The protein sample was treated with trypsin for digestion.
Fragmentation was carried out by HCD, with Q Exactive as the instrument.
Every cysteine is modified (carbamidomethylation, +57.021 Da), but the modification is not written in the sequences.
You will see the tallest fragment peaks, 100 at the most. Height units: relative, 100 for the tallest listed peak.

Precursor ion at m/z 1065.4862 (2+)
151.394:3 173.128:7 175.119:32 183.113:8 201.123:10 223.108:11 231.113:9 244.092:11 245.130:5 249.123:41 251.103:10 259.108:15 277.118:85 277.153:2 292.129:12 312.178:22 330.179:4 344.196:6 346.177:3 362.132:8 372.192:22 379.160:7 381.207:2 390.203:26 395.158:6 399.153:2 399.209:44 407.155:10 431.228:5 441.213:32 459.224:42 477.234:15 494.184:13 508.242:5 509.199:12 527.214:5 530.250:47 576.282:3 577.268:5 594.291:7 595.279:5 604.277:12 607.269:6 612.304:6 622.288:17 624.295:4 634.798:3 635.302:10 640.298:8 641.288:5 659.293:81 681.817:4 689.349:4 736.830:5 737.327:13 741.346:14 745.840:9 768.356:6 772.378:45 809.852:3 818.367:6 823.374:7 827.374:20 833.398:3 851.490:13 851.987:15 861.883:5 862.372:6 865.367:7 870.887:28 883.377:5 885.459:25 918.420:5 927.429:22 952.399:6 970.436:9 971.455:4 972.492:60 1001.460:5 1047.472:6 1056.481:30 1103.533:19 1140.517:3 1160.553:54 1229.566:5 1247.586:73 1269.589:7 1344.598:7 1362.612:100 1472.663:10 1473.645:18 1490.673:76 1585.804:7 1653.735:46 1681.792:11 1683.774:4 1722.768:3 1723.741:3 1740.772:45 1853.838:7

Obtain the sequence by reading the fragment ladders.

A neutral mass of 2128.958 Da follows from the precursor at m/z 1065.4862 with charge 2+.

The y ladder begins at 19.018 (water plus a proton) and is read from the C-terminus:
y1 175.119: +156.101 = R
y2 312.178: +137.059 = H
y3 399.209: +87.031 = S
y4 530.250: +131.041 = M
y5 659.293: +129.043 = E
y6 772.378: +113.085 = L/I
y7 885.459: +113.081 = L/I
y8 972.492: +87.033 = S
y9 1103.533: +131.041 = M
y10 1160.553: +57.020 = G
y11 1247.586: +87.033 = S
y12 1362.612: +115.026 = D
y13 1490.673: +128.061 = Q
y14 1653.735: +163.062 = Y
y15 1740.772: +87.037 = S
y16 1853.838: +113.066 = L/I
Between the last y ion and the whole peptide (MH+): 276.13 = tentatively E + F, order unknown

b fragments, read from the N-terminus, starting with one proton (1.007):
b2 277.118: +276.111 = tentatively E + F, order unknown
b3 390.203: +113.085 = L/I
b4 477.234: +87.031 = S
b5 640.298: +163.064 = Y
b6 768.356: +128.058 = Q
b7 883.377: +115.021 = D

These steps get as far as <276.111>LSYQDSGMSLLEMSHR, leaving the gaps open. Any L could be I.

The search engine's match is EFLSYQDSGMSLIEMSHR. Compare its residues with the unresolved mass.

The gap of 276.111 is EF, calculated 276.111.
Calculated mass 2128.956 Da; observed 2128.958 Da.

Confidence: 0.99
Matched peaks: LS-CO internal (173.128); y1 (175.119); LS-H2O internal (183.113); LS internal (201.123); SY-CO internal (223.108); QD internal (244.092); a2 (249.123); SY internal (251.103); b2-H2O (259.108); b2 (277.118); YQ internal (292.129); y2 (312.178); b3-H2O (372.192); SYQ internal (379.160); b3 (390.203); y3 (399.209); YQD internal (407.155); b4-H2O (459.224); b4 (477.234); y4 (530.250); a5 (612.304); b5-H2O (622.288); y11^2 (624.295); b5 (640.298); y5-H2O (641.288); y5 (659.293); y12^2 (681.817); y13-H2O^2 (736.830); y13-NH3^2 (737.327); y13^2 (745.840); b6 (768.356); y6 (772.378); y14-H2O^2 (818.367); y14^2 (827.374); y15-H2O^2 (861.883); y15-NH3^2 (862.372); b7-H2O (865.367); y15^2 (870.887); b7 (883.377); y7 (885.459); y16-H2O^2 (918.420); y16^2 (927.429); b8-H2O (952.399); y8 (972.492); prec-H2O^2 (1056.481); y9 (1103.533); y10 (1160.553); y11-H2O (1229.566); y11 (1247.586); y12-H2O (1344.598); y12 (1362.612); y13-H2O (1472.663); y13-NH3 (1473.645); y13 (1490.673); y14 (1653.735); y15-H2O (1722.768); y15-NH3 (1723.741); y15 (1740.772); y16 (1853.838)